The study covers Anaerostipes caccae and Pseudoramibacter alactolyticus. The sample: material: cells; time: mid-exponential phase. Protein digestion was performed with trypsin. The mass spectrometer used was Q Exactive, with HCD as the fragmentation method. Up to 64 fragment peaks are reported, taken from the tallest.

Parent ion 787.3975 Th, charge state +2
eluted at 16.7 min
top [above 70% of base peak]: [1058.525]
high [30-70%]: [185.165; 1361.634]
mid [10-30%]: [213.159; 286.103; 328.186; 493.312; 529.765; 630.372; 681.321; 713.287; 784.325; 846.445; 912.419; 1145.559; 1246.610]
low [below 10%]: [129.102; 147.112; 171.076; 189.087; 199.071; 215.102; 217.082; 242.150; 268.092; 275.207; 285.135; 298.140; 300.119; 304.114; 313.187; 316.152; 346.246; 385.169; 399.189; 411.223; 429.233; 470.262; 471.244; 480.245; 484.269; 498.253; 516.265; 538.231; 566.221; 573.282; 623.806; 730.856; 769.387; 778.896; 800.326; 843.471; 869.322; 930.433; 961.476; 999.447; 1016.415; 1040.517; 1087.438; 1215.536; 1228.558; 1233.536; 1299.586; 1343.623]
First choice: LVDTSPDSEHFAKK
Certainty: secure, 99%
Not ruled out: none close
PTMs: none | Chemical formula: C69H108N18O24 | Theoretical neutral mass: 1572.7784 Da | Mass error: +1.3 ppm | Matched intensity: 84% | Bonds covered: 12 of 13 | Source protein: Glycerol kinase (glpK, E6MJW5) | Protein positions: 320-333 | Species: Pseudoramibacter alactolyticus | Precursor neutral mass: 1572.780 Da
Ion assignments: 129.102 (y1-H2O) | 147.112 (y1) | 171.076 (int TS-H2O) | 185.165 (a2) | 189.087 (int TS) | 199.071 (int DT-H2O) | 213.159 (b2) | 215.102 (int VD) | 217.082 (int DT) | 275.207 (y2) | 285.135 (int HF) | 286.103 (int DTS-H2O) | 298.140 (int VDT-H2O) | 300.119 (int SPD) | 304.114 (int DTS) | 316.152 (int VDT) | 328.186 (b3) | 346.246 (y3) | 411.223 (b4-H2O) | 429.233 (b4) | 484.269 (int HFAK) | 493.312 (y4) | 498.253 (b5-H2O) | 516.265 (b5) | 529.765 (y9 2+) | 566.221 (int PDSEH) | 573.282 (y10 2+) | 623.806 (y11 2+) | 630.372 (y5) | 681.321 (y12 2+) | 713.287 (int PDSEHF) | 730.856 (y13 2+) | 846.445 (y7) | 961.476 (y8) | 1040.517 (y9-H2O) | 1058.525 (y9) | 1145.559 (y10) | 1228.558 (b11) | 1246.610 (y11) | 1299.586 (b12) | 1343.623 (y12-H2O) | 1361.634 (y12)